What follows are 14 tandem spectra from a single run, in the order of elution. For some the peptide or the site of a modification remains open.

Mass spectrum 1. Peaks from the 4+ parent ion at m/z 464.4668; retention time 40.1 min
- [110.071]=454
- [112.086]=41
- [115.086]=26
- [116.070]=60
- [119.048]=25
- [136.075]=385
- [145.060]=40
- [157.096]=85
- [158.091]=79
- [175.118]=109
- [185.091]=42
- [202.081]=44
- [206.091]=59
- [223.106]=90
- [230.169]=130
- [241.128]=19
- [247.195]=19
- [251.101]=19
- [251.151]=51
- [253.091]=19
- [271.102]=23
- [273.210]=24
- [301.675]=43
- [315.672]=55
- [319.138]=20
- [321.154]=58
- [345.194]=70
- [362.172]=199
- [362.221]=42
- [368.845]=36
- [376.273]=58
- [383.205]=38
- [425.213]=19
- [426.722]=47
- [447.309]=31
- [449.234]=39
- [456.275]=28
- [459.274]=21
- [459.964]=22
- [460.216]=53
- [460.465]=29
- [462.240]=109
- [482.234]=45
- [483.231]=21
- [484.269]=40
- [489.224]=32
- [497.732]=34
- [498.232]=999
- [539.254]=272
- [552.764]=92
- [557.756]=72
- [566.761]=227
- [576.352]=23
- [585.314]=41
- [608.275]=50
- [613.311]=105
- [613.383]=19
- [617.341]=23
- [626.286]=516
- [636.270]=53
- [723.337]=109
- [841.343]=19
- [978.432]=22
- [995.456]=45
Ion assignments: 110.071 = imm. H, 112.086 = imm. R-NH3, 136.075 = imm. Y, 145.060 = internal SG, 157.096 = internal PS-CO, 158.091 = y1-NH3, 175.118 = y1, 185.091 = internal PS, 202.081 = internal SGG, 223.106 = internal YS-CO, 230.169 = whole tag, 251.101 = internal YS, 251.151 = b2²⁺, 253.091 = internal DH, 315.672 = b3²⁺, 321.154 = y2-NH3, 345.194 = b1, 362.172 = y7²⁺, 425.213 = y3, 459.964 = p-H2O⁴⁺, 482.234 = y4, 484.269 = b2-NH3, 489.224 = b6-H2O²⁺, 498.232 = b6²⁺, 539.254 = y5, 557.756 = b7-H2O²⁺, 566.761 = b7²⁺, 608.275 = y6-H2O, 613.311 = b3-NH3, 626.286 = y6, 723.337 = y7, 978.432 = b6-NH3, 995.456 = b6
Interpretation: [+229.1629]-DREYSDHPSGGSYR (very high, 98%)
Mods: a TMT 6/10/11-plex tag on the N-terminus

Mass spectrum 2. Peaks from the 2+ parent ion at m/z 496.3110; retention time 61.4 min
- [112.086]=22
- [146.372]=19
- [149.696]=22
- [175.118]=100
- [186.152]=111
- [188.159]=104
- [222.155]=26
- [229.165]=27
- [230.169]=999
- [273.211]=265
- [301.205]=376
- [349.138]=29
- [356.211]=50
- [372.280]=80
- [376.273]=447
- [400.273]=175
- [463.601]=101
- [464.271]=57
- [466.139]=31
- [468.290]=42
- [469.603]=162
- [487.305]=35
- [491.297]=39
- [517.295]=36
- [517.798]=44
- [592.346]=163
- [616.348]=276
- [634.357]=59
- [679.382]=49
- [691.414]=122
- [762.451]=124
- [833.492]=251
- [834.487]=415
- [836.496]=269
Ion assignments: none made
Interpretation: unknown

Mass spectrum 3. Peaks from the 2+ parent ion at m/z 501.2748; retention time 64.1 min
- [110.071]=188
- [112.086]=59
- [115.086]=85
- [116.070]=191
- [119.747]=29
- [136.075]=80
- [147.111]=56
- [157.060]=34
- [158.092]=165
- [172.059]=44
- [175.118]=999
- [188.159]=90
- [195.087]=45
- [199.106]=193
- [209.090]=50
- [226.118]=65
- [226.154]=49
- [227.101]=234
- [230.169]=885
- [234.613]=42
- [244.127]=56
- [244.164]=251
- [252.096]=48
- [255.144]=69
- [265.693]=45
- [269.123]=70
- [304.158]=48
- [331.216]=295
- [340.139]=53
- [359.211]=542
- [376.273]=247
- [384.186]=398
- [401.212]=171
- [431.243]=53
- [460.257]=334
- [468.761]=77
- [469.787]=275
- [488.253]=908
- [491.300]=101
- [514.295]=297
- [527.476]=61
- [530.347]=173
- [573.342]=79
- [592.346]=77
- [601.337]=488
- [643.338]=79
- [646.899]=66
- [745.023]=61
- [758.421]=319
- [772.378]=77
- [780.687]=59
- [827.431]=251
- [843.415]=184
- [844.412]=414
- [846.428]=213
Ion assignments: none made
Interpretation: unassigned

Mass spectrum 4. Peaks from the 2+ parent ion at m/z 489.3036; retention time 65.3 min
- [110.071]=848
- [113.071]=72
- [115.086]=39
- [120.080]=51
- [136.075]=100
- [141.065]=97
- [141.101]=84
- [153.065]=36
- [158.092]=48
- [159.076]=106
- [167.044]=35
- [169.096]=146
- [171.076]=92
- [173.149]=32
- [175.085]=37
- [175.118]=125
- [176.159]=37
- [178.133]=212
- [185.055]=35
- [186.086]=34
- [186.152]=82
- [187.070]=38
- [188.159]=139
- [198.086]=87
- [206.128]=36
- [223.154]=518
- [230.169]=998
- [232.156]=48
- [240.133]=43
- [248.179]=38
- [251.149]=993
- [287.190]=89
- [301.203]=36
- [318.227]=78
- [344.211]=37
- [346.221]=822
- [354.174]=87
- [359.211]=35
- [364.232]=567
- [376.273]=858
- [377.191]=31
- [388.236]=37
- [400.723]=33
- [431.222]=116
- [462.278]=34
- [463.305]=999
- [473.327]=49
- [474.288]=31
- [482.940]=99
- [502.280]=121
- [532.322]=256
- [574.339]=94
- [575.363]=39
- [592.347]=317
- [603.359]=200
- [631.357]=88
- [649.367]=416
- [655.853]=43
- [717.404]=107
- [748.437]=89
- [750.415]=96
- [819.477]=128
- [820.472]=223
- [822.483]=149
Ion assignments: none made
Interpretation: no confident match

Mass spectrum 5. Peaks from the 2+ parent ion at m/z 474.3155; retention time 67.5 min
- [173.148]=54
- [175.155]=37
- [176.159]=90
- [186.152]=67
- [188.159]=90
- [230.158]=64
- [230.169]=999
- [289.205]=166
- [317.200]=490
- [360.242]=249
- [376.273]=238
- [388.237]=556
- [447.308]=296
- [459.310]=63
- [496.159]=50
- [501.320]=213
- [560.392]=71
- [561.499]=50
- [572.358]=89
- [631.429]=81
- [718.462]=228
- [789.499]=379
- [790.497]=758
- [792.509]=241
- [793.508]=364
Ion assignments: none made
Interpretation: unidentified

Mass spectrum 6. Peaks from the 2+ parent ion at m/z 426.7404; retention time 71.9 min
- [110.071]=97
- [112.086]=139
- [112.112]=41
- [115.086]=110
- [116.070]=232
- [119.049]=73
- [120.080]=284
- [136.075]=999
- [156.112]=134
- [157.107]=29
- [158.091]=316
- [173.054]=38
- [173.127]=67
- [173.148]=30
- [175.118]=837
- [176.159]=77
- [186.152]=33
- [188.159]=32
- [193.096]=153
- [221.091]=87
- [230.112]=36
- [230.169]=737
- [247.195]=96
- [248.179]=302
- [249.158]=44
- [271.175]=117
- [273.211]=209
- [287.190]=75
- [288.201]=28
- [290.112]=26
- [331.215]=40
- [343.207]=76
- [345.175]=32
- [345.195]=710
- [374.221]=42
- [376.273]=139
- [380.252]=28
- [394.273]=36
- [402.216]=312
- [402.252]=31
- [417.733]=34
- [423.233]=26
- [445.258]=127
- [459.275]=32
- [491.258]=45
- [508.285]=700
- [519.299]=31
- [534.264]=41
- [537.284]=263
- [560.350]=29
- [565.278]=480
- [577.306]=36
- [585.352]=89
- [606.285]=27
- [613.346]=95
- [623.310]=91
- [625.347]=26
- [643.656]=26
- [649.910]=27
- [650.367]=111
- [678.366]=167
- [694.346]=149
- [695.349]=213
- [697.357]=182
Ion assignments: none made
Interpretation: unknown

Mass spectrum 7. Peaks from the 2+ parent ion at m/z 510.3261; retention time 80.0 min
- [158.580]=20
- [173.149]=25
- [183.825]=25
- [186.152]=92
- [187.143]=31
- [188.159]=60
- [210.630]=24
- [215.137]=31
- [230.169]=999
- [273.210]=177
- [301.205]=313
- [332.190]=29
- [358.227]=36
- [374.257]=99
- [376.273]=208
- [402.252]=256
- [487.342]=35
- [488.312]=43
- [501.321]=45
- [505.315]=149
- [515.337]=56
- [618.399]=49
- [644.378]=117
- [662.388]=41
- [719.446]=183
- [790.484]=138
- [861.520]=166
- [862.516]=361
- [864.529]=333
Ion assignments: none made
Interpretation: unassigned

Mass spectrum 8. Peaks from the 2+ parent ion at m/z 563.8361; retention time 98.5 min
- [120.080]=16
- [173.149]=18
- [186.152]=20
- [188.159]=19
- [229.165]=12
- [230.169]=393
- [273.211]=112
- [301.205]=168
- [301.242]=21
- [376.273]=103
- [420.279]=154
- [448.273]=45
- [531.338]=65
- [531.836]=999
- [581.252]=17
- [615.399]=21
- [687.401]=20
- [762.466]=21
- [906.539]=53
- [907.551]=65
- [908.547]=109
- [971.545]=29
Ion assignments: none made
Interpretation: unassigned

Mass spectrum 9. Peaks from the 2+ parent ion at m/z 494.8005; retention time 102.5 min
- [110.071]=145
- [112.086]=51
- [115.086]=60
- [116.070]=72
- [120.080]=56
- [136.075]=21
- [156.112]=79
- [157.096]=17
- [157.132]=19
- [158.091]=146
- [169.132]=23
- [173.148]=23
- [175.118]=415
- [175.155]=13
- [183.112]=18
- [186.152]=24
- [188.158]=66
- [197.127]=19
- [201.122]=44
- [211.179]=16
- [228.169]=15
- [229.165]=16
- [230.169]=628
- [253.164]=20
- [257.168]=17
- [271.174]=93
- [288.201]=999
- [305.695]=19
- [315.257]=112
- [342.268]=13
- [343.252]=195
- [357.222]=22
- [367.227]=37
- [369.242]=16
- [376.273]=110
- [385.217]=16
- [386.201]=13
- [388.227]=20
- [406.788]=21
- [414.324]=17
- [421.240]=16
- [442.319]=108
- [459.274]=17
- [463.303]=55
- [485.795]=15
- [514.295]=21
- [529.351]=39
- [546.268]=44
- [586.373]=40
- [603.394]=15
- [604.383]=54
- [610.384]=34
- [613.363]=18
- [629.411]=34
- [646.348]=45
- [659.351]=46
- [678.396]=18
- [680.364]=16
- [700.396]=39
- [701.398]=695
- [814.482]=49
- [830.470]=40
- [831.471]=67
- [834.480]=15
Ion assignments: 112.086 = imm. R-NH3, 157.096 = internal VG, 158.091 = y1-NH3, 175.118 = y1, 230.169 = whole tag, 271.174 = y2-NH3, 288.201 = y2, 315.257 = a1, 343.252 = b1, 385.217 = y3-H2O, 386.201 = y3-NH3, 485.795 = p-H2O²⁺, 529.351 = b3, 586.373 = b4, 646.348 = y6, 701.398 = b5, 814.482 = b6
Interpretation: [+229.1629]-ISVGDLR (low, 50%); else other (low, 50%)

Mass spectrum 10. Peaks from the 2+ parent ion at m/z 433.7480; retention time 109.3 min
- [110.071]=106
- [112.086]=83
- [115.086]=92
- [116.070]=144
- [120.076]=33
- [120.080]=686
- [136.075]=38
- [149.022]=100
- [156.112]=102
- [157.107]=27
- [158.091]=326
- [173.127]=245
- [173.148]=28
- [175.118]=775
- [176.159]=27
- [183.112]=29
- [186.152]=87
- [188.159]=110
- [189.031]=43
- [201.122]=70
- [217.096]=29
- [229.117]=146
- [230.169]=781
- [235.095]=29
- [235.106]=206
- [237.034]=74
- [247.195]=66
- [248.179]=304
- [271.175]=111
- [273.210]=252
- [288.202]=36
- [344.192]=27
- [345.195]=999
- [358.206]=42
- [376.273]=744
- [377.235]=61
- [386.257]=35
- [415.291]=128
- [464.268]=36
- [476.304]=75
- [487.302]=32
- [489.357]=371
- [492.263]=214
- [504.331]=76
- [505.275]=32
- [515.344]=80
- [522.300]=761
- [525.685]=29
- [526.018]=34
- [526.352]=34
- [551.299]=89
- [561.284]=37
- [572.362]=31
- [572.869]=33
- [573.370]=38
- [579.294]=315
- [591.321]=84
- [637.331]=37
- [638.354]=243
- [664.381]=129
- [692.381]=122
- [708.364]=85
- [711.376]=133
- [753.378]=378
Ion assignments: none made
Interpretation: no peptide assigned

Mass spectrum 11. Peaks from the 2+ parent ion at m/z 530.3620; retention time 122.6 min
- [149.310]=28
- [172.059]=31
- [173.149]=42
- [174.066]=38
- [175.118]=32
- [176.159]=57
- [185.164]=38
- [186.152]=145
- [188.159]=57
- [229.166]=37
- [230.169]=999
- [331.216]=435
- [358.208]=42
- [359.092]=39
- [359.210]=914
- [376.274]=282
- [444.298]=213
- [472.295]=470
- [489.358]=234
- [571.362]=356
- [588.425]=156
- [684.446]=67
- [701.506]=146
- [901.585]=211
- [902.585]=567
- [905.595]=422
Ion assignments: none made
Interpretation: no reliable match

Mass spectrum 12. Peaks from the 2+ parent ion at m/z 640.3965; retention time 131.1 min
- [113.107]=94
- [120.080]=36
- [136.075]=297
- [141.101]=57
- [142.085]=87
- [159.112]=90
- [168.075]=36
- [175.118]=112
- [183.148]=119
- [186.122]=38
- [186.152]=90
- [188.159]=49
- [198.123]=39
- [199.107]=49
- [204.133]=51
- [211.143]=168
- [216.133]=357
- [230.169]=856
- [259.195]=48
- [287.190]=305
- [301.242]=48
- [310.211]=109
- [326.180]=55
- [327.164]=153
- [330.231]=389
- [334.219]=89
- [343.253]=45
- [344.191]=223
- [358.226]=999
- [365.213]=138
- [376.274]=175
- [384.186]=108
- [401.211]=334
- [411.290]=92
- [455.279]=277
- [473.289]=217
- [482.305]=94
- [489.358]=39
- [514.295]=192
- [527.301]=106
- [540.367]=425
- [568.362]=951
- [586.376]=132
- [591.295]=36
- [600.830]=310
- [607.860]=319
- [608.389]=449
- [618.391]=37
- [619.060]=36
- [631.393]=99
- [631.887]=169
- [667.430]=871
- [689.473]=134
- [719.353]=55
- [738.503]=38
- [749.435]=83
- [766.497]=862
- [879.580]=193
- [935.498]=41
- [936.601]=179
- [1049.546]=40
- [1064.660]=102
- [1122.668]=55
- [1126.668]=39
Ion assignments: none made
Interpretation: no reliable match

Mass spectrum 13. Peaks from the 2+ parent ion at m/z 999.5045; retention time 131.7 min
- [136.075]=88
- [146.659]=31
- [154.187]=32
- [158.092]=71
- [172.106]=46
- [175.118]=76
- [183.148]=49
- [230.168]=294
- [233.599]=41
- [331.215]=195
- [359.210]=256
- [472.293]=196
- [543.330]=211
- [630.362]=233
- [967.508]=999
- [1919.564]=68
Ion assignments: 136.075 = imm. Y, 158.092 = y1-NH3, 175.118 = y1, 230.168 = whole tag, 331.215 = a1, 359.210 = b1, 472.293 = b2, 543.330 = b3, 630.362 = b4, 967.508 = p-CH4SO²⁺
Interpretation: [+229.1629]-ELASPLQAM[+15.9949]SSYTAAGR (high, 90%)
Mods: a TMT 6/10/11-plex tag on the N-terminus and oxidation on M9

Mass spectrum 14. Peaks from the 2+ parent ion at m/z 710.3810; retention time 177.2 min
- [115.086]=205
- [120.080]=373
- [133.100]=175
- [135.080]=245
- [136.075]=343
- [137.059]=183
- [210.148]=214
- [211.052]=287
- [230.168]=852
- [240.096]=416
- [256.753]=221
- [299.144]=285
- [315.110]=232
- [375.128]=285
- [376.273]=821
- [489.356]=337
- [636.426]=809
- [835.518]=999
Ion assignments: 120.080 = imm. F, 136.075 = imm. Y, 230.168 = whole tag, 376.273 = y1, 489.356 = y2, 636.426 = y3
Interpretation: [+229.1629]-EM[+15.9949]DYFIK[+229.1629] (low, 45%); else other (low, 55%)

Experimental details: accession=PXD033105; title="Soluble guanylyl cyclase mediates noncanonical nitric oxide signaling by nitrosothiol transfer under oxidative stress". Species listed for the study: Mus musculus and Rattus norvegicus. The study asks how soluble guanylyl cyclase (GC1) alpha subunit transfers nitrosothiols to other proteins (transnitrosation) under oxidative stress, including to oxidized thioredoxin 1 and RhoA. Cysteine S-nitrosation targets were identified by TMT-labelled quantitative proteomics with biotin-switch enrichment of modified peptides. Digested with trypsin. The instrument in this experiment was Q Exactive HF.